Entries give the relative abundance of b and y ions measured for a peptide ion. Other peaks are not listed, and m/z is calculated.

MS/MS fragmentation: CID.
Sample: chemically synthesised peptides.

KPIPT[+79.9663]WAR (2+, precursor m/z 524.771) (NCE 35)
175.1190		4299 [y1]
218.6496		500 [b4²⁺]
226.1550		3601 [b2]
246.1561		1700 [y2]
307.1283		400 [y4²⁺]
309.1566		900 [b5²⁺]
339.2391		7300 [b3]
355.6547		1000 [y5²⁺]
402.1962		800 [b6²⁺]
412.1967		3501 [y6²⁺]
432.2354		8398 [y3]
436.2918		900 [b4]
437.7148		2000 [b7²⁺]
460.7231		5298 [y7²⁺]
613.2494		5098 [y4]
617.3058		1600 [b5]
710.3021		10000 [y5]
803.3851		1000 [b6]
823.3862		6299 [y6]
874.4222		1200 [b7]
920.4390		3701 [y7]

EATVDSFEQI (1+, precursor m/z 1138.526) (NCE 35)
389.2031		200 [y3]
401.2031		100 [b4]
516.2300		500 [b5]
536.2715		900 [y4]
603.2620		500 [b6]
623.3035		1500 [y5]
738.3304		2400 [y6]
750.3304		1300 [b7]
837.3989		1300 [y7]
879.3730		3601 [b8]
938.4465		2300 [y8]
1007.4316		10000 [b9]
1009.4836		100 [y9]

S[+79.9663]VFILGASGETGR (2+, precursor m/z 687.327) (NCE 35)
232.1404		300 [y2]
267.0740		300 [b2]
333.1881		900 [y3]
414.1425		3701 [b3]
424.2170		200 [y9²⁺]
462.2307		800 [y4]
480.7591		200 [y10²⁺]
519.2521		3401 [y5]
527.2265		3401 [b4]
554.2933		1801 [y11²⁺]
606.2842		4299 [y6]
640.3106		2800 [b5]
677.3213		1500 [y7]
734.3428		10000 [y8]
768.3691		500 [b7]
847.4268		7598 [y9]
855.4012		300 [b8]
912.4227		100 [b9]
960.5109		2800 [y10]
1041.4652		300 [b10]
1107.5793		600 [y11]
1142.5129		200 [b11]

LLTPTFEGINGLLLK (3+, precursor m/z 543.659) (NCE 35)
187.1441		156 [y3²⁺]
227.1754		469 [b2]
260.1969		1094 [y2]
328.2231		312 [b3]
329.2183		1406 [y6²⁺]
373.2809		2500 [y3]
385.7604		469 [y7²⁺]
414.2711		2188 [y8²⁺]
425.2758		312 [b4]
478.7924		1406 [y9²⁺]
486.3650		2969 [y4]
526.3235		5625 [b5]
543.3865		156 [y5]
602.8505		312 [y11²⁺]
651.3768		625 [y12²⁺]
657.4294		10000 [y6]
673.3920		156 [b6]
701.9006		6562 [y13²⁺]
758.4427		2031 [y14²⁺]
770.5134		625 [y7]
802.4345		156 [b7]
827.5349		1094 [y8]
859.4560		312 [b8]
956.5775		156 [y9]
972.5400		1250 [b9]

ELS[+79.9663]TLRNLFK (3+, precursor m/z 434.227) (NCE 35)
294.1812		200 [y2]
339.2083		200 [y5²⁺]
395.7503		10000 [y6²⁺]
446.2742		100 [y7²⁺]
521.3082		200 [y4]
529.7734		700 [y8²⁺]

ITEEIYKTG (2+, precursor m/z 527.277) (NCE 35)
177.0870		3799 [y2]
215.1390		3601 [b2]
234.6263		300 [y4²⁺]
291.1683		200 [y5²⁺]
305.1819		3799 [y3]
344.1816		400 [b3]
420.2109		1200 [y7²⁺]
439.2369		1300 [b7²⁺]
468.2453		7700 [y4]
470.7347		1500 [y8²⁺]
473.2242		3101 [b4]
489.7608		5601 [b8²⁺]
581.3293		3301 [y5]
586.3083		4399 [b5]
710.3719		3601 [y6]
749.3716		5000 [b6]
839.4146		10000 [y7]
877.4666		9902 [b7]
940.4622		1600 [y8]

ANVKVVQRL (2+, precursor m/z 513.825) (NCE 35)
186.0873		3193 [b2]
256.6632		1805 [b5²⁺]
258.1686		278 [y4²⁺]
285.1557		1528 [b3]
288.2030		695 [y2]
370.2267		139 [b7²⁺]
371.7503		2500 [y6²⁺]
413.2507		833 [b4]
416.2616		1389 [y3]
421.2845		3333 [y7²⁺]
448.2773		2639 [b8²⁺]
478.3060		2084 [y8²⁺]
611.3875		695 [b6]
614.3984		10000 [y5]
739.4461		417 [b7]
742.4934		5137 [y6]
841.5618		1528 [y7]

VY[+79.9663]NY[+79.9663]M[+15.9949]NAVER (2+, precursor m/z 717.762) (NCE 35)
304.1616		1100 [y2]
343.1053		1700 [b2]
403.2299		1300 [y3]
457.1483		700 [b3]
474.2671		900 [y4]
489.6912		300 [y7²⁺]
546.7126		600 [y8²⁺]
588.3100		1400 [y5]
668.2275		2400 [y9²⁺]
700.1779		10000 [b4]
735.3454		1000 [y6]
847.2133		500 [b5]
961.2563		300 [b6]
978.3751		1000 [y7]
1032.2933		700 [b7]
1092.4180		3701 [y8]
1131.3618		600 [b8]
1260.4044		600 [b9]

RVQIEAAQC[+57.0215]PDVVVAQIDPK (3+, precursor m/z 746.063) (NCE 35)
244.1656		1500 [y2]
313.6847		100 [b5²⁺]
349.2032		200 [b6²⁺]
359.1925		1801 [y3]
384.2354		1100 [b3]
435.2582		100 [y8²⁺]
448.7511		900 [b8²⁺]
472.2766		1100 [y4]
484.7924		200 [y9²⁺]
497.3195		400 [b4]
528.7664		7202 [b9²⁺]
542.3058		500 [y10²⁺]
590.8323		3000 [y11²⁺]
600.3351		2300 [y5]
626.3621		900 [b5]
634.8062		800 [b11²⁺]
671.3723		7500 [y6]
684.3405		6802 [b12²⁺]
697.3992		1600 [b6]
733.8746		7500 [b13²⁺]
734.8768		1500 [y13²⁺]
768.4363		1000 [b7]
770.4407		5298 [y7]
783.4089		4399 [b14²⁺]
805.9140		500 [y15²⁺]
818.9274		2800 [b15²⁺]
869.5091		4399 [y8]
870.4352		1899 [y16²⁺]
882.9567		2400 [b16²⁺]
896.4948		2700 [b8]
926.9773		300 [y17²⁺]
939.4987		10000 [b17²⁺]
968.5775		500 [y9]
991.0066		200 [y18²⁺]
997.0122		5801 [b18²⁺]
1045.5386		400 [b19²⁺]
1056.5255		3000 [b9]
1083.6045		500 [y10]
1180.6572		4099 [y11]
1340.6879		600 [y12]
1367.6736		200 [b12]

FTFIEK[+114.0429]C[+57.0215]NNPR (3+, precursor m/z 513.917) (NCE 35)
175.1190		100 [y1]
249.1234		900 [b2]
272.1717		700 [y2]
330.6477		100 [y5²⁺]
386.2146		400 [y3]
396.1918		200 [b3]
440.7318		100 [b6²⁺]
451.7167		1200 [y6²⁺]
500.2576		600 [y4]
572.7800		1000 [y8²⁺]
577.7686		100 [b8²⁺]
634.7900		100 [b9²⁺]
638.3184		400 [b5]
646.3142		10000 [y9²⁺]
660.2882		400 [y5]
696.8381		900 [y10²⁺]

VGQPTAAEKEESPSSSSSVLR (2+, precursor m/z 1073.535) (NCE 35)
387.2714		200 [y3]
474.3035		200 [y4]
554.2933		400 [b6]
561.3355		500 [y5]
568.2831		200 [y11²⁺]
570.7802		100 [b11²⁺]
625.3304		600 [b7]
648.3675		700 [y6]
696.8519		200 [y13²⁺]
735.3995		700 [y7]
754.3730		1300 [b8]
796.8917		200 [y15²⁺]
822.4316		500 [y8]
832.4103		300 [y16²⁺]
880.4026		100 [b18²⁺]
882.4680		900 [b9]
919.4843		6201 [y9]
931.4605		10000 [y18²⁺]
995.4898		500 [y19²⁺]
1006.5164		5898 [y10]
1011.5106		1300 [b10]
1024.0005		900 [y20²⁺]
1135.5590		3401 [y11]
1140.5531		2200 [b11]
1227.5852		1700 [b12]
1264.6016		5200 [y12]
1324.6379		100 [b13]
1392.6965		3501 [y13]
1411.6699		100 [b14]
1498.7020		100 [b15]
1521.7391		2200 [y14]
1585.7340		100 [b16]
1592.7762		2300 [y15]
1663.8134		600 [y16]
1672.7660		100 [b17]
1764.8610		200 [y17]
1861.9138		600 [y18]
1971.9506		300 [b20]

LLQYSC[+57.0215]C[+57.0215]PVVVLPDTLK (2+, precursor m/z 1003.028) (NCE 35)
355.2340		300 [b3]
361.2445		500 [y3]
476.2715		300 [y4]
518.2973		700 [b4]
573.3243		8398 [y5]
605.3293		500 [b5]
620.8521		200 [y11²⁺]
686.4083		10000 [y6]
700.8674		100 [y12²⁺]
744.3835		200 [y13²⁺]
765.3600		600 [b6]
785.4767		4900 [y7]
825.9151		400 [y14²⁺]
884.5452		2400 [y8]
889.9444		3501 [y15²⁺]
925.3906		2000 [b7]
946.4865		300 [y16²⁺]
983.6136		300 [y9]
1080.6664		5000 [y10]
1121.5118		1801 [b9]
1220.5802		3301 [b10]
1240.6970		3401 [y11]
1319.6487		7598 [b11]
1400.7277		3201 [y12]
1432.7327		6401 [b12]
1487.7596		3201 [y13]
1529.7855		100 [b13]
1644.8124		100 [b14]
1650.8230		2400 [y14]
1858.9442		400 [b16]

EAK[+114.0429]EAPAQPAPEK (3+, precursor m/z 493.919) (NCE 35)
201.0870		100 [b2]
370.6823		100 [b6²⁺]
370.7005		100 [y7²⁺]
373.2082		800 [y3]
406.2009		1300 [b7²⁺]
419.2269		3501 [y8²⁺]
443.2249		700 [b3]
444.2453		400 [y4]
454.7455		600 [y9²⁺]
470.2302		1200 [b8²⁺]
519.2667		100 [y10²⁺]
541.2980		10000 [y5]
554.2751		1200 [b10²⁺]
640.3357		600 [y11²⁺]
643.3046		300 [b5]
669.3566		1000 [y6]
740.3937		400 [y7]
811.3945		200 [b7]
837.4465		300 [y8]
939.4531		200 [b8]